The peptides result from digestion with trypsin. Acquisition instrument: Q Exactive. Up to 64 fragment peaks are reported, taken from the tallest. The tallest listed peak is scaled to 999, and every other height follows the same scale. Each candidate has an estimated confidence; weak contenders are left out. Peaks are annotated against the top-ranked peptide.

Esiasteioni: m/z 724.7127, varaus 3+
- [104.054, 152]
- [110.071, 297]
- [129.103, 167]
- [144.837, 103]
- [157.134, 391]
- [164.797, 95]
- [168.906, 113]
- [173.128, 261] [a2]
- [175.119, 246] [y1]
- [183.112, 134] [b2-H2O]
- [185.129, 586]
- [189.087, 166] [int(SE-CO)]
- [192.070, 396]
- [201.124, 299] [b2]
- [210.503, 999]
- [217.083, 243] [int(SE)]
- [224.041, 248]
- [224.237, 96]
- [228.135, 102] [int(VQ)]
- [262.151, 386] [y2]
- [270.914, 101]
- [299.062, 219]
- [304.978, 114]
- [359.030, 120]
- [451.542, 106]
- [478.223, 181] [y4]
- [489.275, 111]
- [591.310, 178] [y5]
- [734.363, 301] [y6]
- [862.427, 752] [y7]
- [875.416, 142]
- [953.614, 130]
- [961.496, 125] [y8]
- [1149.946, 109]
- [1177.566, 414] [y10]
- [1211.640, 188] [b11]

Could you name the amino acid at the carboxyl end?
Arginine, R.

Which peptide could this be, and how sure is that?
1) SLLRNPNTVSEVQE[+14.0157]LSESR | 0.90

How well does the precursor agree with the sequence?
With a calculated m/z of 724.7134, the error comes to -0.9 ppm.

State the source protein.
2-oxoglutarate dehydrogenase E1 component (odhA, P23129), residues 787 to 805.

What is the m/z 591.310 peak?
You are looking at y5 at m/z 591.310, which corresponds to the last 5 residues (LSESR), charge 1+.

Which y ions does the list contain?
y1, y2, y4, y5, y6, y7, y8 and y10.